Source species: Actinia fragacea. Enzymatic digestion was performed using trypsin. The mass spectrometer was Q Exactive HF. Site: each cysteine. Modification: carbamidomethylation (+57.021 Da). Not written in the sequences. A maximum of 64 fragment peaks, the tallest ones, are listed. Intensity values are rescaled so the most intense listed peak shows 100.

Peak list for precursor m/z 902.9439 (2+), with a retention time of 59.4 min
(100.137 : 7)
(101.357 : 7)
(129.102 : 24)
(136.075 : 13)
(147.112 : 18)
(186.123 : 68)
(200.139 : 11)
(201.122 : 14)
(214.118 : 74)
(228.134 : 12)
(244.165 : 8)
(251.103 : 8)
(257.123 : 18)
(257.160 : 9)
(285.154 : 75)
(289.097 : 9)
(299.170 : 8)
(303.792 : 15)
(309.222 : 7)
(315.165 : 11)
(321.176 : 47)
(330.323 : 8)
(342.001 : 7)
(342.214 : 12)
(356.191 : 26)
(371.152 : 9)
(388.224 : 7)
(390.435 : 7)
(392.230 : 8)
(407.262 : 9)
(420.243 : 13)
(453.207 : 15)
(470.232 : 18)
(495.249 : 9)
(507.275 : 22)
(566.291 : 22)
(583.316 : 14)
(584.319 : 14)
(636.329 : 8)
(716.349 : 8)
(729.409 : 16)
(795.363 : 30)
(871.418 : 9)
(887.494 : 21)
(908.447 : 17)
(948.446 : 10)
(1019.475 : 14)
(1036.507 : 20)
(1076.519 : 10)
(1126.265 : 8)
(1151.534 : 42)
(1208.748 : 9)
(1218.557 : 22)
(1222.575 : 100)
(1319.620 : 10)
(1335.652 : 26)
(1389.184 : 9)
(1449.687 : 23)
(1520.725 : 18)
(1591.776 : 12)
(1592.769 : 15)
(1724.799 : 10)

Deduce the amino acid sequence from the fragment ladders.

The 2+ precursor at m/z 902.9439 corresponds to a neutral mass of 1803.873 Da.

y ladder from the C-terminus, baseline water + proton = 19.018:
y1 147.112: +128.094 = K
y3 321.176: +174.064 = a mass that would fit S + S
y4 420.243: +99.067 = V
y5 507.275: +87.032 = S
y7 795.363: +288.088 = perhaps C(+57.02) + Q (order unknown)
y8 908.447: +113.084 = L/I
y9 1036.507: +128.060 = Q
y10 1151.534: +115.027 = D
y11 1222.575: +71.041 = A
y12 1335.652: +113.077 = L/I
y13 1449.687: +114.035 = N
y14 1520.725: +71.038 = A
y15 1591.776: +71.051 = A
MH+ exceeds the last y ion by 213.10, corresponding to perhaps G + R, or N + V (order unknown)

Stepping through the b ions from the N-terminus, beginning from a proton (1.007):
b2 214.118: +213.111 = perhaps G + R, or N + V (order unknown)
b3 285.154: +71.036 = A
b4 356.191: +71.037 = A
b5 470.232: +114.041 = N
b6 583.316: +113.084 = L/I

Reading, N- to C-terminus: (213.111 Da)AANLADQL(288.088 Da)SV(174.064 Da)K (unresolved stretches are given as masses). Leu and Ile weigh the same, so both are written L.

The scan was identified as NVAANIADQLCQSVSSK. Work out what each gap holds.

213.111: NV, 213.111 by calculation
288.088: C[Carbamidomethyl]Q, 288.089 by calculation
174.064: SS, 174.064 by calculation
Its calculated mass is 1803.879 Da, and the precursor gives 1803.873.

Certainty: high, 99%
Assignments: 129.102 (y1-H2O) | 147.112 (y1) | 186.123 (a2) | 200.139 (int(NI-CO)) | 214.118 (b2) | 228.134 (int(NI)) | 257.123 (int(AAN)) | 257.160 (a3) | 285.154 (b3) | 289.097 (int(CQ)) | 299.170 (int(ANI)) | 315.165 (int(QSV)) | 321.176 (y3) | 356.191 (b4) | 420.243 (y4) | 453.207 (b5-NH3) | 470.232 (b5) | 507.275 (y5) | 566.291 (b6-NH3) | 583.316 (b6) | 716.349 (y13-H2O²⁺) | 795.363 (y7) | 908.447 (y8) | 1019.475 (y9-NH3) | 1036.507 (y9) | 1151.534 (y10) | 1222.575 (y11) | 1335.652 (y12) | 1449.687 (y13) | 1520.725 (y14) | 1591.776 (y15) | 1592.769 (y15 iso1)